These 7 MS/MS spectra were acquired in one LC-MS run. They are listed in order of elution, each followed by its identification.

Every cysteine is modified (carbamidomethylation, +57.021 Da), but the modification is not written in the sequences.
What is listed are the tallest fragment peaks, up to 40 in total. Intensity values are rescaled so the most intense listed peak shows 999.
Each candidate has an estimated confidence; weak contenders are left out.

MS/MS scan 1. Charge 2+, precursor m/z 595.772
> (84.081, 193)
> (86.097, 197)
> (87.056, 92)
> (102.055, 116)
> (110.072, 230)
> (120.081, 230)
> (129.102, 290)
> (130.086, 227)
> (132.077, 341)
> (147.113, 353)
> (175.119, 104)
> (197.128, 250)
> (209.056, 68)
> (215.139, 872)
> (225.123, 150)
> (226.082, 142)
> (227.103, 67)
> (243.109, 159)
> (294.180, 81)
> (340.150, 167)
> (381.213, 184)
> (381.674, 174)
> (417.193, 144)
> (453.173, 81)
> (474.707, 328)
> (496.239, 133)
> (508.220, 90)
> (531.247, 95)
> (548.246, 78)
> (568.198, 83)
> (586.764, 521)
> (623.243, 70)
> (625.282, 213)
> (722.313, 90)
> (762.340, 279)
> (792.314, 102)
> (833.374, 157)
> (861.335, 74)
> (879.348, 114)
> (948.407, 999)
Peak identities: 147.113 = y1; 294.180 = y2; 381.213 = y3; 496.239 = y4; 625.282 = y5; 762.340 = y6; 381.674 = y6++; 833.374 = y7; 417.193 = y7++; 948.407 = y8; 474.707 = y8++; 531.247 = y9++; 129.102 = y1-H2O; 130.086 = y1-NH3; 225.123 = b2-H2O; 340.150 = b3-H2O; 548.246 = b5-H2O; 792.314 = b7-H2O; 879.348 = b8-H2O; 102.055 = a1; 215.139 = a2; 586.764 = p-H2O++; 453.173 = int. DAHE; 84.081 = imm K-NH3; 86.097 = imm L/I; 110.072 = imm H; 120.081 = imm F
Sequences that fit:
1. EIDAHEDSFK, probability 0.99

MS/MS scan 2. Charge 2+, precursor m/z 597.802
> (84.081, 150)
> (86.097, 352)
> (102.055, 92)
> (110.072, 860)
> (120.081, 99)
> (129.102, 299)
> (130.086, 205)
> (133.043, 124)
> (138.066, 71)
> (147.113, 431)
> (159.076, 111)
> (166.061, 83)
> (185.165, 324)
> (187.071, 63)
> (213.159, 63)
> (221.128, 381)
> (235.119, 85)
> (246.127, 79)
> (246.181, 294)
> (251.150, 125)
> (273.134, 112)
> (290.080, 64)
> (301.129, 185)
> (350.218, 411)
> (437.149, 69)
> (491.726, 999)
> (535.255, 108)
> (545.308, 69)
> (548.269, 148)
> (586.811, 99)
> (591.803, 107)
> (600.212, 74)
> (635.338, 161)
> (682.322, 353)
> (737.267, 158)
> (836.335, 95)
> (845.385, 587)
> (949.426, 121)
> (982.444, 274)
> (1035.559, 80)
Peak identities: 147.113 = y1; 246.181 = y2; 535.255 = y4; 682.322 = y5; 845.385 = y6; 982.444 = y7; 491.726 = y7++; 548.269 = y8++; 213.159 = b2; 350.218 = b3; 949.426 = b7; 129.102 = y1-H2O; 130.086 = y1-NH3; 185.165 = a2; 251.150 = int. LH; 273.134 = int. HY-CO; 290.080 = int. CE; 301.129 = int. HY; 437.149 = int. FCE; 600.212 = int. YFCE; 84.081 = imm K-NH3; 86.097 = imm L/I; 102.055 = imm E; 110.072 = imm H; 120.081 = imm F; 133.043 = imm C(cam)
Sequences that fit:
1. VLHYFCEVK, probability 0.99

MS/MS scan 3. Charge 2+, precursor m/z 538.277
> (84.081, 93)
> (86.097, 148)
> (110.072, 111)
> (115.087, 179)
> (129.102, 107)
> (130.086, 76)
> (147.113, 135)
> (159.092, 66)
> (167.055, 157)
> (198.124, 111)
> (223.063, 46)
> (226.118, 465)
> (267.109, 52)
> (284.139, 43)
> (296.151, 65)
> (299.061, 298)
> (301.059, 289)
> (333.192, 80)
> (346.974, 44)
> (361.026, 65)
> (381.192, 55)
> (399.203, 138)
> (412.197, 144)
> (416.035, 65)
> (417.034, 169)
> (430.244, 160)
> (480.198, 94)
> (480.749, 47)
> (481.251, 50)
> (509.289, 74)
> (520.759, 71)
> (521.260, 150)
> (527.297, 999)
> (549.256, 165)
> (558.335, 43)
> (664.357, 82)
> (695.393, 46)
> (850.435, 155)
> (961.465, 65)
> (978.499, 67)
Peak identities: 147.113 = y1; 333.192 = y2; 430.244 = y3; 527.297 = y4; 664.357 = y5; 850.435 = y6; 978.499 = y7; 226.118 = b2; 412.197 = b3; 549.256 = b4; 129.102 = y1-H2O; 130.086 = y1-NH3; 509.289 = y4-H2O; 961.465 = y7-NH3; 198.124 = a2; 521.260 = a4; 284.139 = int. PW; 381.192 = int. PPW; 84.081 = imm K-NH3; 110.072 = imm H; 159.092 = imm W
Sequences that fit:
1. PQWHPPWK, probability 0.99

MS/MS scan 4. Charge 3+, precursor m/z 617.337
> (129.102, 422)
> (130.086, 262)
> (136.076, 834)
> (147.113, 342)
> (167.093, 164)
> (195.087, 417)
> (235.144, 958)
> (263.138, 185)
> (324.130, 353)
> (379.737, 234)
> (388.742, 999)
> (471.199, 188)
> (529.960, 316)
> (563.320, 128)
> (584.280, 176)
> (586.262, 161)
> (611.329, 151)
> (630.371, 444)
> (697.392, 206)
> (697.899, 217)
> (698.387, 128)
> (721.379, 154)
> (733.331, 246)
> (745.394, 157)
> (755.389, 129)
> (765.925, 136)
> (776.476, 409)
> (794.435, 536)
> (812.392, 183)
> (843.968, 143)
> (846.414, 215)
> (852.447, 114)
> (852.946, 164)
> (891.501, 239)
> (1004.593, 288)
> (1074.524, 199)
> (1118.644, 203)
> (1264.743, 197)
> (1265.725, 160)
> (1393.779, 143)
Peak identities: 147.113 = y1; 776.476 = y6; 388.742 = y6++; 891.501 = y7; 1004.593 = y8; 1264.743 = y10; 1393.779 = y11; 697.392 = y11++; 765.925 = y12++; 794.435 = y13++; 529.960 = y13+++; 843.968 = y14++; 263.138 = b2; 586.262 = b5; 733.331 = b6; 846.414 = b7; 1074.524 = b9; 852.447 = b14++; 129.102 = y1-H2O; 130.086 = y1-NH3; 379.737 = y6-H2O++; 235.144 = a2; 611.329 = p-H2O+++; 167.093 = int. GH-CO; 195.087 = int. GH; 324.130 = int. GHE; 471.199 = int. GHEF; 136.076 = imm Y; 697.899 = y11++ 13C; 852.946 = b14++ 13C
Sequences that fit:
1. YVGHEFILDTRPFKK, probability 0.99

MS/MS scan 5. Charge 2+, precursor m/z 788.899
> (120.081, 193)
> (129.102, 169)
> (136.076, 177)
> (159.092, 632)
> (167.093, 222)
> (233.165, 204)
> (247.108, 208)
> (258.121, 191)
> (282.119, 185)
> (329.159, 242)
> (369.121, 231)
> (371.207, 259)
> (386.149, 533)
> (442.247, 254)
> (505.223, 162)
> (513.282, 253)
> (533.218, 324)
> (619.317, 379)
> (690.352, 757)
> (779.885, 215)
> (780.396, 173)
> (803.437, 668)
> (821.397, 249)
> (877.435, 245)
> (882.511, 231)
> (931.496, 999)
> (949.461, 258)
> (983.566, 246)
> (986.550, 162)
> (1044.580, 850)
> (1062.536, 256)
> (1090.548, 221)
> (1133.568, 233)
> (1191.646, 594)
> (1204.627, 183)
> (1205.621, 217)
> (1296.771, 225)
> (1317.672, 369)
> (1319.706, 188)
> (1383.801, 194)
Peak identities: 619.317 = y6; 690.352 = y7; 803.437 = y8; 931.496 = y9; 1044.580 = y10; 1191.646 = y11; 1319.706 = y12; 386.149 = b3; 533.218 = b4; 369.121 = b3-NH3; 505.223 = a4; 120.081 = imm F
Sequences that fit:
1. CPQFLQLASANTAR, probability 0.99

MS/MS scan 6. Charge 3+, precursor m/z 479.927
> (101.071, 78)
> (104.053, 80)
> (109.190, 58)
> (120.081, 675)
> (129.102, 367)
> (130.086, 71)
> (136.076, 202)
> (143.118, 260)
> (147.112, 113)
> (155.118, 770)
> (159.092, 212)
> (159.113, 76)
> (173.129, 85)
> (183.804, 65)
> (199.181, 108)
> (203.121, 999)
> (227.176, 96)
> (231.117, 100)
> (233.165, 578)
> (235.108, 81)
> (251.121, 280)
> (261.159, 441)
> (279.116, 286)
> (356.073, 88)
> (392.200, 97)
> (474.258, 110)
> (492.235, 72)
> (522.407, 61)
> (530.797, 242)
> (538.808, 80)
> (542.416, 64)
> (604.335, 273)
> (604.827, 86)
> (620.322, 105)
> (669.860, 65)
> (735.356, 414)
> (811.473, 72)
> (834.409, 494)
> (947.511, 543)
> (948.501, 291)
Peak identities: 147.112 = y1; 492.235 = y4; 620.322 = y5; 735.356 = y6; 834.409 = y7; 947.511 = y8; 474.258 = y8++; 530.797 = y9++; 604.335 = y10++; 669.860 = y11++; 231.117 = b2; 129.102 = y1-H2O; 130.086 = y1-NH3; 203.121 = a2; 199.181 = int. LL-CO; 227.176 = int. LL; 233.165 = int. FL-CO; 251.121 = int. MF-CO; 261.159 = int. FL; 279.116 = int. MF; 392.200 = int. MFL; 104.053 = imm M; 120.081 = imm F
Sequences that fit:
1. VMFLLVDKETDK, probability 0.99

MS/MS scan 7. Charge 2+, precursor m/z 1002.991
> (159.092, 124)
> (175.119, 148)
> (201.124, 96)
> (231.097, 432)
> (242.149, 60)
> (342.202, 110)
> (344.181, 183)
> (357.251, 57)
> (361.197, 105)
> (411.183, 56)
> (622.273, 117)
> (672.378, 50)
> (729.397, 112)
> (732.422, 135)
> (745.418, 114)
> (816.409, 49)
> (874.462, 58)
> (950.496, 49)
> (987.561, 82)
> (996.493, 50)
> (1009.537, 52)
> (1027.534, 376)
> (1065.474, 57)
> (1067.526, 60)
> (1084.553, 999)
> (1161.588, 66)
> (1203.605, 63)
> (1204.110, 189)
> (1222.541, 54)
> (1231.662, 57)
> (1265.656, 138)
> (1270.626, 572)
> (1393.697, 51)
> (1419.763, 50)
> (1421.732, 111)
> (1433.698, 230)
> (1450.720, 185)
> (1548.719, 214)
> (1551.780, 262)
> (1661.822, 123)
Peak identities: 175.119 = y1; 361.197 = y2; 672.378 = y5; 729.397 = y6; 1027.534 = y9; 1084.553 = y10; 1270.626 = y11; 1433.698 = y12; 1548.719 = y13; 1661.822 = y14; 231.097 = b2; 344.181 = b3; 1067.526 = y10-NH3; 342.202 = int. ILD; 159.092 = imm W
Sequences that fit:
1. TEILDYWGPNSGPLTWR, probability 0.99

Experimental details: Sample origin: Homo sapiens. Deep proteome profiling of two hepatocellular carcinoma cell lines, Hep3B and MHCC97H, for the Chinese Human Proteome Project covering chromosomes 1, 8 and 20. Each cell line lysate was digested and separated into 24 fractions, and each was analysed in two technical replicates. Sample conditions: run type: fraction series; strain: Hep3B; material: cells; health: hepatocellular carcinoma; method: Q Exactive, data-dependent LC-MS/MS; fraction: fraction 14. Peptide fragmentation: HCD.